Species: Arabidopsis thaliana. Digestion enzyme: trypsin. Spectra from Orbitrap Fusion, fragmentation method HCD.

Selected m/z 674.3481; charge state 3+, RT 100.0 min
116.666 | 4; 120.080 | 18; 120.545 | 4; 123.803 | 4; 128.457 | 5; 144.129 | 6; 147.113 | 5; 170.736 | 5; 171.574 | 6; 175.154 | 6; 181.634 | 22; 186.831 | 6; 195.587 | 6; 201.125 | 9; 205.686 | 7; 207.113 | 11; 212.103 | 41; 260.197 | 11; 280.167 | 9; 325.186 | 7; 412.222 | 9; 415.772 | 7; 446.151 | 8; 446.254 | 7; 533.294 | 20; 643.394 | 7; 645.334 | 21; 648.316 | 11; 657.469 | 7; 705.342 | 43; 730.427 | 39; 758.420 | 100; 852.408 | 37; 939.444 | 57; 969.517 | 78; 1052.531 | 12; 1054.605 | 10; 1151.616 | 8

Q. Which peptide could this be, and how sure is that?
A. DLRPYIPNISFGDSGEIK
Match probability: 99%

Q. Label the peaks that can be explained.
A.
120.080 imm F
147.113 y1
201.125 a2
212.103 int. PN
260.197 y2
325.186 int. IPN
412.222 int. PNIS
446.254 y4
533.294 y5
645.334 b5
648.316 y6
705.342 y7
730.427 a6
758.420 b6
852.408 y8
939.444 y9
969.517 b8
1052.531 y10
1151.616 b10-H2O

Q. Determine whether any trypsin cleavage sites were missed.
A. No, none.

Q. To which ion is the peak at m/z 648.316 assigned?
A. m/z 648.316 is labelled y6, which refers to the last 6 residues (DSGEIK), charge 1+.